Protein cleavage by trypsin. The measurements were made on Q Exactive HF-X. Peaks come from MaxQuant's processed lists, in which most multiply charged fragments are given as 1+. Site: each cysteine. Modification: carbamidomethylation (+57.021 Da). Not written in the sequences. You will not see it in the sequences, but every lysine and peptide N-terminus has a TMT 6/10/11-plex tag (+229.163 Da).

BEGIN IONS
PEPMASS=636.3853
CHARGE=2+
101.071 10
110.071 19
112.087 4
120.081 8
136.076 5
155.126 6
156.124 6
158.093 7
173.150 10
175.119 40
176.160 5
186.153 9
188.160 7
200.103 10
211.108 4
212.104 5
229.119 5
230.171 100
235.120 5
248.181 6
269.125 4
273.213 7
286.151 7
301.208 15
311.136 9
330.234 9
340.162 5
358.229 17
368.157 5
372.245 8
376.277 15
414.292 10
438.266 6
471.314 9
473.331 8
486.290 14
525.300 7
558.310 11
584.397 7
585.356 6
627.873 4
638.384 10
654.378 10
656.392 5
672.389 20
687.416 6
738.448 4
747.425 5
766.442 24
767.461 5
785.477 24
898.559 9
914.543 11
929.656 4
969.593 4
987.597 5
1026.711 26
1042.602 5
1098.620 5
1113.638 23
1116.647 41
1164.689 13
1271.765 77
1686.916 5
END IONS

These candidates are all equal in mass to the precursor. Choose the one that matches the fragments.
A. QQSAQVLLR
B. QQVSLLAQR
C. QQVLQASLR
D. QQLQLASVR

Candidate B: QQVSLLAQR. Matching b and y ions: 4 for A, 10 for B, 6 for C and 4 for D.

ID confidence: confident, 99%
What each peak is: 101.071 (imm(Q)) | 112.087 (imm(R-NH3)) | 158.093 (y1-NH3+) | 175.119 (y1+) | 230.171 (tag ion) | 286.151 (y2-NH3+) | 330.234 (a1+) | 358.229 (b1+) | 486.290 (b2+) | 585.356 (b3+) | 627.873 (parent-NH3++) | 654.378 (b4-H2O+) | 672.389 (b4+) | 687.416 (y6+) | 767.461 (b5-H2O+) | 785.477 (b5+) | 898.559 (b6+) | 914.543 (y8+) | 969.593 (b7+) | 1271.765 (parent+)